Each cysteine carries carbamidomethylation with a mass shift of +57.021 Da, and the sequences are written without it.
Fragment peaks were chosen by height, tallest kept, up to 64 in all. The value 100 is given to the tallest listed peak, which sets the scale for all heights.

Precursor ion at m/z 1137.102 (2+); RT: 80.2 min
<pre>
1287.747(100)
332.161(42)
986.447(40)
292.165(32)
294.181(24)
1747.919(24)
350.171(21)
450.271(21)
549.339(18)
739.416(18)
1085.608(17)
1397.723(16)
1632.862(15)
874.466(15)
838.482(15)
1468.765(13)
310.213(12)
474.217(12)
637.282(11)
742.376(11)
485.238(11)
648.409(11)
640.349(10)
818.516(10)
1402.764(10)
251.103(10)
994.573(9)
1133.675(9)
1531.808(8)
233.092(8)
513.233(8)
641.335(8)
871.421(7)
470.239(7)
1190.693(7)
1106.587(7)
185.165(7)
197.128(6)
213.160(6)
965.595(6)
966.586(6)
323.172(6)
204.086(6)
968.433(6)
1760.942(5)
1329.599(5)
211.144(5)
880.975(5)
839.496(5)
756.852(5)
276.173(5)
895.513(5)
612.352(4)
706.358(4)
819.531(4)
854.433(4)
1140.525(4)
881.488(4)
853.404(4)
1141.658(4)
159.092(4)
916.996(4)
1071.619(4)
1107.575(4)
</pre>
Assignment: YSVYKTEDPGPAFGLVVGVFK
P(correct): 99%
Molecular formula: C109H161N23O30 | Theoretical neutral mass: 2272.1780 Da | Share of listed intensity explained: 67% | Bonds covered: 15 of 20 | Source protein: Alpha-2-macroglobulin (DPMN_107739, A0A9D4K7I7) | Neutral mass: 2272.189 Da | Residues the ladder does not order: Y1-S2, P11-F13, G18-V19, F20-K21
Fragment ions:
int LV-CO: 185.165
int LV: 213.160
b2-H2O+: 233.092
b2+: 251.103
y2-H2O+: 276.173
int YK: 292.165
y2+: 294.181
int PGPA: 323.172
b3-H2O+: 332.161
b3+: 350.171
y4+: 450.271
int PGPAF: 470.239
int KTED: 474.217
a4+: 485.238
b4+: 513.233
y5+: 549.339
b5+: 641.335
y6+: 648.409
b6+: 742.376
b14++: 756.852
y8+: 818.516
b7-H2O+: 853.404
b7+: 871.421
y17++: 880.975
b8-H2O+: 968.433
b8+: 986.447
y11+: 1133.675
b10+: 1140.525
y12+: 1190.693
y13+: 1287.747
y14+: 1402.764
y15+: 1531.808
y16+: 1632.862
y17+: 1760.942

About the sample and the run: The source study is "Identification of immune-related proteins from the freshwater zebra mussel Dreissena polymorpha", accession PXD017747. Organism: Dreissena polymorpha. Proteolytic enzyme: trypsin. MS/MS acquired on Q Exactive HF.